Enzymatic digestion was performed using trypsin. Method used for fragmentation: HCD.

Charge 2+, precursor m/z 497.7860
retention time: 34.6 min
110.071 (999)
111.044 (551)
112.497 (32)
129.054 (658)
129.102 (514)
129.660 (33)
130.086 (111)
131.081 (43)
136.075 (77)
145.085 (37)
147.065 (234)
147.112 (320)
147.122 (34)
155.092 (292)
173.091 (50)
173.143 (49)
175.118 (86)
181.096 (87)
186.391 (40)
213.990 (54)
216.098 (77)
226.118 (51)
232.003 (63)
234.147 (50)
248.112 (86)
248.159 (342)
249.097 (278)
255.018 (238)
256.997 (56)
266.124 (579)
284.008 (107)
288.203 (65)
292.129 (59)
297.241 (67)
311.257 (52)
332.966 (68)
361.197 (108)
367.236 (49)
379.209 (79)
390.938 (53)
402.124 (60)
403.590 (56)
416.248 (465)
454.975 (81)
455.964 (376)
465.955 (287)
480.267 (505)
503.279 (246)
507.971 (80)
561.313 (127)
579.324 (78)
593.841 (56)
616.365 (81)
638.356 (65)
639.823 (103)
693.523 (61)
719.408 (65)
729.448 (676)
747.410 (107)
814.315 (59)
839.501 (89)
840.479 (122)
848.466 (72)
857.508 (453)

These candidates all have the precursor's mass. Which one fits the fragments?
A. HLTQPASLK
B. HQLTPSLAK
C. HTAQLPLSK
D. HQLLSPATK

D, which is HQLLSPATK.

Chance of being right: 99%
Annotated peaks:
H immonium 110.071
y1-H2O 129.102
y1-NH3 130.086
y1 147.112
internal-AT 173.091
b2-H2O 248.112
y2 248.159
b2-NH3 249.097
b2 266.124
b3-H2O 361.197
b3 379.209
y4 416.248
y5 503.279
b5-H2O 561.313
b5 579.324
y6 616.365
y7 729.448
b7 747.410
y8-H2O 839.501
y8-NH3 840.479
b8 848.466
y8 857.508